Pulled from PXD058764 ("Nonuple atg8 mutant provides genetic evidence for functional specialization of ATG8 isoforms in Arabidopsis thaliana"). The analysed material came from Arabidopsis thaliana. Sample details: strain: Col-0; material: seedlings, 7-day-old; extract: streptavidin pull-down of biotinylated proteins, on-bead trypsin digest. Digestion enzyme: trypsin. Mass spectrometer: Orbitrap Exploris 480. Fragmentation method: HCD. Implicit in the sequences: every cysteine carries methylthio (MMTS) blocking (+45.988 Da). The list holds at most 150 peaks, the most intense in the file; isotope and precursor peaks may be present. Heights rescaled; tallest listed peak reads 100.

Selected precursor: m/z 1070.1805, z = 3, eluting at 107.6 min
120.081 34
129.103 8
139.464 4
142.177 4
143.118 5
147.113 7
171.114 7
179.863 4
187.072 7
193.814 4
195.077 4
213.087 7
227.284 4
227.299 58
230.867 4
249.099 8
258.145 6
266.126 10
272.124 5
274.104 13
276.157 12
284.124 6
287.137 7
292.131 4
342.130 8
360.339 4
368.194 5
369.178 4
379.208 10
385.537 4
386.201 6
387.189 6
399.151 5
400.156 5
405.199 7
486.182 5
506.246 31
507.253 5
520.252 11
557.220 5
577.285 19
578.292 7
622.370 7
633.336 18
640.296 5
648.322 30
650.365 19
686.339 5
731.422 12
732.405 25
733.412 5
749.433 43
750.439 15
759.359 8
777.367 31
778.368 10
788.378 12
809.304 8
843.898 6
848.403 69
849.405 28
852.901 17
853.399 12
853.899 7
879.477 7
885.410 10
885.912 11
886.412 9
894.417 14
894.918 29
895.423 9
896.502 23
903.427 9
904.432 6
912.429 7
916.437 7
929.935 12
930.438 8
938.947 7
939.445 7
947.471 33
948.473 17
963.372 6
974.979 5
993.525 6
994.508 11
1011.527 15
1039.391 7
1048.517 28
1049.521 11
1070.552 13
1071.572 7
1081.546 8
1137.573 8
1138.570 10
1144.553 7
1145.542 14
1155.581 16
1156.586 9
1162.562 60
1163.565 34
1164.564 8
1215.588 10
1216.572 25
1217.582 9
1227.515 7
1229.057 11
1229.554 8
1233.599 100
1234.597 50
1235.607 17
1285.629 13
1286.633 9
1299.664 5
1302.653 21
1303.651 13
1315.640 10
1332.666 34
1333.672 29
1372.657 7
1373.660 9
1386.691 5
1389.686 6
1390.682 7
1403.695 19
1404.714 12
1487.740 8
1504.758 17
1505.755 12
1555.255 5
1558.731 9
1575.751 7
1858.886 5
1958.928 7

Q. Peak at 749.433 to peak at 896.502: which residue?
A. Peak-to-peak difference 147.069; matches phenylalanine (F), residue mass 147.068.

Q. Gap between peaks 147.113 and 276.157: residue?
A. The distance between the peaks is 129.044, which fits the residue mass of glutamate (E), 129.043.

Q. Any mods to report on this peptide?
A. None to report.

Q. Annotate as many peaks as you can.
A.
147.113 → y1
276.157 → y2
405.199 → y3
506.246 → y4
577.285 → y5
648.322 → y6
777.367 → y7
848.403 → y8
947.471 → y9
1048.517 → y10
1162.562 → y11
1233.599 → y12
1332.666 → y13
1403.695 → y14
1504.758 → y15
266.126 → b2
379.208 → b3
650.365 → b6
749.433 → b7
896.502 → b8
1011.527 → b9
1155.581 → b11
1302.653 → b12
1389.686 → b13
1575.751 → b15
788.378 → b15^2+
852.901 → b16^2+
903.427 → b17^2+
938.947 → b18^2+
129.103 → y1-18
258.145 → y2-18
387.189 → y3-18
759.359 → y7-18
1144.553 → y11-18
1145.542 → y11-17
1215.588 → y12-18
1315.640 → y13-17
1386.691 → y14-17
1487.740 → y15-17
249.099 → b2-17
520.252 → b5-17
633.336 → b6-17
731.422 → b7-18
732.405 → b7-17
879.477 → b8-17
993.525 → b9-18
994.508 → b9-17
1137.573 → b11-18
1285.629 → b12-17
1372.657 → b13-17
686.339 → b13-18^2+
1558.731 → b15-17
843.898 → b16-18^2+
894.417 → b17-18^2+
894.918 → b17-17^2+
929.935 → b18-18^2+
1958.928 → b19-17
622.370 → a6
143.118 → internal-GL-28
171.114 → internal-GL
187.072 → internal-GE
272.124 → internal-AEA
274.104 → internal-SGE
287.137 → internal-ANT
292.131 → internal-SGF
120.081 → immonium F
507.253 → y4 iso1
578.292 → y5 iso1
733.412 → b7-17 iso1
750.439 → b7 iso1
778.368 → y7 iso1
849.405 → y8 iso1
853.399 → b16^2+ iso1
853.899 → b16^2+ iso2
895.423 → b17-17^2+ iso1
930.438 → b18-18^2+ iso1
939.445 → b18^2+ iso1
948.473 → y9 iso1
1049.521 → y10 iso1
1138.570 → b11-18 iso1
1156.586 → b11 iso1
1163.565 → y11 iso1
1164.564 → y11 iso2
1234.597 → y12 iso1
1235.607 → y12 iso2
1286.633 → b12-17 iso1
1303.651 → b12 iso1
1333.672 → y13 iso1
1373.660 → b13-17 iso1
1390.682 → b13 iso1
1505.755 → y15 iso1

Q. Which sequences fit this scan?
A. QHLTGLVFDSGFSGEETAVANTVAEAATEEK (prob. 0.99)

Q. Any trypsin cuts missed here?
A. No, none.

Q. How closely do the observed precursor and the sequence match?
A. The calculated value is m/z 1070.1809, and the resulting error is -0.3 ppm.